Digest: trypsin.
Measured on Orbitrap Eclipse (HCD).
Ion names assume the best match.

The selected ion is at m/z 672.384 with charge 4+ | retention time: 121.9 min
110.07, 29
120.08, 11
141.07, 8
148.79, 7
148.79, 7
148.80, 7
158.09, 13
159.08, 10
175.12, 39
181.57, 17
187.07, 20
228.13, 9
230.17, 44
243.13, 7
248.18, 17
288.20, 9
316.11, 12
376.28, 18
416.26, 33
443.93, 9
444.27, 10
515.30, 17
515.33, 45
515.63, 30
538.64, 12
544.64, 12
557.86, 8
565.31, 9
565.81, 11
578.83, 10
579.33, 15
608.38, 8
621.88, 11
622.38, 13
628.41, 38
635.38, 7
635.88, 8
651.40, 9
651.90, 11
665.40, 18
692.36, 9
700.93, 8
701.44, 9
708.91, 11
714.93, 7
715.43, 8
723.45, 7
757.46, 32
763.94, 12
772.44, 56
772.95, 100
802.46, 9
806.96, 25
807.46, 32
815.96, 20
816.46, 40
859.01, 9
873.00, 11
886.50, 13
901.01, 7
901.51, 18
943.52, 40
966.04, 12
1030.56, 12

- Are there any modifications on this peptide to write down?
  Affirmative: a TMT 6/10/11-plex tag on the N-terminus and a TMT 6/10/11-plex tag on K1.

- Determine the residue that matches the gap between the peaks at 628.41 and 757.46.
  A residue mass of 129.04, that of glutamate (E), matches the observed gap of 129.05.

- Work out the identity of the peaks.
  772.95: b9 2+ 13C; 772.44: b9 2+; 515.33: y4; 230.17: cleaved tag; 943.52: y8; 175.12: y1; 628.41: y5; 416.26: y3; 807.46: b10-H2O 2+ 13C; 757.46: y6; 515.63: b9 3+ 13C; 806.96: b10-H2O 2+; 815.96: b10 2+; 187.07: int. GE; 665.40: b7 2+; 515.30: b9 3+; 158.09: y1-NH3; 886.50: y7; 622.38: b6 2+ 13C; 763.94: b9-NH3 2+; 316.11: int. GEE; 621.88: b6 2+; 159.08: int. GE-CO; 444.27: b7 3+ 13C; 288.20: y2; 443.93: b7 3+; 228.13: int. VQ; 715.43: b8 2+ 13C; 714.93: b8 2+; 901.01: b12 2+; 243.13: int. LE

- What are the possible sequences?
  [TMT6plex]-K[TMT6plex]RQLEESVDSLGEELVQLR (0.99)